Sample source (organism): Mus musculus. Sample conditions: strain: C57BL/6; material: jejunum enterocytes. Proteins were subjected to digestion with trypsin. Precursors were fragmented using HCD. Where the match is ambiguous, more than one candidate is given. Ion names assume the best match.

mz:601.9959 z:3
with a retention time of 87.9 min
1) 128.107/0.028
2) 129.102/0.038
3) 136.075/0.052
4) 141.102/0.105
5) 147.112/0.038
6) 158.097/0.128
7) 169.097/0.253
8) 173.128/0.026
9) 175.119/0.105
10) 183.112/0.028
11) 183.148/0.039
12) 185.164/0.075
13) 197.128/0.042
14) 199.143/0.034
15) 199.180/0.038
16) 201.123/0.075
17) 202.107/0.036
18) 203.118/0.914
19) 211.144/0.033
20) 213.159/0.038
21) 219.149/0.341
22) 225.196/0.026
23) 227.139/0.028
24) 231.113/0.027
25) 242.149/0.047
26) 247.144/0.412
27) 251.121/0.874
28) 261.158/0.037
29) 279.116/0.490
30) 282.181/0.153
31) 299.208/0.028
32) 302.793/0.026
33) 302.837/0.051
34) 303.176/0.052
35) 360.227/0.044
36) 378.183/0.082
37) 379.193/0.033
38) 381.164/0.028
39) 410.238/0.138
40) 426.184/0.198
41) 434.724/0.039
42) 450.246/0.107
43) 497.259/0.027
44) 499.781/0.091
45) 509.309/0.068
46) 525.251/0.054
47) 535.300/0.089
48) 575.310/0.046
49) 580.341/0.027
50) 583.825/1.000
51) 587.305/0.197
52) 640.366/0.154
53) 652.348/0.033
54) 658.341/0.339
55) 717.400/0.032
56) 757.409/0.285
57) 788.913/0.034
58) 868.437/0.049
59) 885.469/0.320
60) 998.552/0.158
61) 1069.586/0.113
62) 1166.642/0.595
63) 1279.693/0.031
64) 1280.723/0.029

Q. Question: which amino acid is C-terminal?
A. R, arginine.

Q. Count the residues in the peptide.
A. It contains 15 residues.

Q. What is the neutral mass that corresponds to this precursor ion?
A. With 1.00728 as the proton mass, (m/z − 1.00728) × 3 = 1802.966 Da.

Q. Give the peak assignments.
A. 175.119: y1 +R; 303.176: y2 +Q; 450.246: y3 +F; 587.305: y4 +H; 658.341: y5 +A; 757.409: y6 +V; 885.469: y7 +Q; 998.552: y8 +L; 499.781: y8++; 1069.586: y9 +A; 535.300: y9++; 1166.642: y10 +P; 583.825: y10++; 640.366: y11++ +I; 279.116: b2 +FM; 426.184: b3 +F; 525.251: b4 +V; 868.437: y7-NH3; 434.724: y7-NH3++; 575.310: y10-NH3++; 251.121: a2; 497.259: a4; 141.102: internal PA-CO; 169.097: internal PA; 183.148: internal IP-CO; 185.164: internal VI-CO; 211.144: internal IP; 213.159: internal VI; 219.149: internal FV-CO; 242.149: internal LQ; 247.144: internal FV; 282.181: internal IPA; 360.227: internal FVI; 378.183: internal MFV; 410.238: internal PALQ; 509.309: internal PALQV; 580.341: internal PALQVA

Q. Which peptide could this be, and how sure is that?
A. FMFVIPALQVAHFQR (high, 99%)

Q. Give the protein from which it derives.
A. Pyrethroid hydrolase Ces2a (Ces2a, Q8QZR3), residues 413 to 427 (other genes whose proteins hold it: 2).

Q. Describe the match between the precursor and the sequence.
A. +0.3 ppm, based on a calculated m/z of 601.9957.

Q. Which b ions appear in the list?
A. b2, b3 and b4.

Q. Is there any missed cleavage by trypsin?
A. There are none.